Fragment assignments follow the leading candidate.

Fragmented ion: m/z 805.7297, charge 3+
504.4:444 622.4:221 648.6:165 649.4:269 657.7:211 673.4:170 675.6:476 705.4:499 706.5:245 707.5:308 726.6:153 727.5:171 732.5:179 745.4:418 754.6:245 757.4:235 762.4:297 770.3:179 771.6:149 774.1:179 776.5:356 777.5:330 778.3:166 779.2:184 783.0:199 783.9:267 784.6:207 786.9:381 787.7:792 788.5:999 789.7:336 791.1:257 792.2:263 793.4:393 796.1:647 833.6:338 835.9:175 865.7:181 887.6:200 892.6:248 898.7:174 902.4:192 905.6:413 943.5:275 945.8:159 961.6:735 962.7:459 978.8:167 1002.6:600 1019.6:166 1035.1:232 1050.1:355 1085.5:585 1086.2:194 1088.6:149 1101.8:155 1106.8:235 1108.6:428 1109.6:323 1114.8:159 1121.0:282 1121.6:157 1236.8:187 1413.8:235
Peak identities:
m/z 622.4: b10 2+
m/z 657.7: b11 2+
m/z 673.4: y6
m/z 707.5: b12 2+
m/z 757.4: b6
m/z 770.3: y7-H2O
m/z 788.5: y7
m/z 789.7: y7 isotope
m/z 887.6: y8
m/z 1002.6: y9
m/z 1050.1: b18 2+
m/z 1085.5: b19 2+
m/z 1121.0: b20 2+
m/z 1413.8: b12
Candidate: VQETWLDEIEAVDVDDQLAAR
Assignment confidence: 90%
Error: +2.9 ppm
Matched intensity: 26%
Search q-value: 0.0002
From protein: Hydroxymethylglutaryl-CoA synthase (hmgB, D4GWR6)
Taxon: Haloferax volcanii
Observed mass: 2414.167 Da
Order not shown by the fragments: V1-L6, D7-E10, D16-L18

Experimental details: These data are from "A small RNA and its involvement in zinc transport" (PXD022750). Taxon: Haloferax volcanii. Recorded for this sample: strain: H66; genotype: wild type; material: cells; extract: cytosolic fraction; medium: Hv-Ca medium with uracil; time: exponential phase (OD650 0.6-0.74). Peptides were generated by digestion with trypsin. The instrument in this experiment was LTQ Orbitrap Velos; ions were fragmented by CID. Fragment m/z values are accurate only to about 0.5.